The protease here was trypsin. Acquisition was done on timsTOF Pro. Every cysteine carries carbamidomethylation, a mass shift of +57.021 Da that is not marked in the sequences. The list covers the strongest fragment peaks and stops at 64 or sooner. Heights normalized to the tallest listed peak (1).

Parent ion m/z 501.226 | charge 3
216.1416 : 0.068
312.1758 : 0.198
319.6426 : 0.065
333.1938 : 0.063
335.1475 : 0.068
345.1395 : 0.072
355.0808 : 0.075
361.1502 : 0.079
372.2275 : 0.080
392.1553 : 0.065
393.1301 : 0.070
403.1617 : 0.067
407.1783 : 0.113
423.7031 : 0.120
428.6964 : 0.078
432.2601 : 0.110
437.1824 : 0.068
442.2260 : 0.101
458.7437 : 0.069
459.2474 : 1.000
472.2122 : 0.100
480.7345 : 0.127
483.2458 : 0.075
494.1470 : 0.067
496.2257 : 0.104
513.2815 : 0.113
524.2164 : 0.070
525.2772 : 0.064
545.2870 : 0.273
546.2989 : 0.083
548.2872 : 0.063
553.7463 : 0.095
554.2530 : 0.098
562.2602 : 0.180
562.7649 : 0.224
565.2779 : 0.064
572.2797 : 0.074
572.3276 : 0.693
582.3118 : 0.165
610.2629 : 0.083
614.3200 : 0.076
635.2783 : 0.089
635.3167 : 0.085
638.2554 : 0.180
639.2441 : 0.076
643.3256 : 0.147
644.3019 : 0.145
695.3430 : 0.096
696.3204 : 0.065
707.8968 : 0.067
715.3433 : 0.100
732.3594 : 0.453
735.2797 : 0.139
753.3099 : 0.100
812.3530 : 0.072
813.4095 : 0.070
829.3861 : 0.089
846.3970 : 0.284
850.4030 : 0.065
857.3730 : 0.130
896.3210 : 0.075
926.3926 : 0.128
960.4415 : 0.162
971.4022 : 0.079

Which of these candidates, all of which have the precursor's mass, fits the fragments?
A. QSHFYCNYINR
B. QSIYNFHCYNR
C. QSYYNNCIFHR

QSYYNNCIFHR, listed as C.

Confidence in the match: confident, 99%
Fragment matches:
  312.1758 y2
  459.2474 y3
  572.3276 y4
  732.3594 y5
  846.3970 y6
  423.7031 y6^2
  960.4415 y7
  562.2602 y8^2
  442.2260 y3-17
  715.3433 y5-17
  829.3861 y6-17
  472.2122 y7-17^2
  553.7463 y8-17^2
  635.2783 y9-17^2
  361.1502 b3-18
  524.2164 b4-18
  638.2554 b5-18
  639.2441 b5-17
  392.1553 internal-YNN
  554.2530 y8-17^2 iso1
  562.7649 y8^2 iso1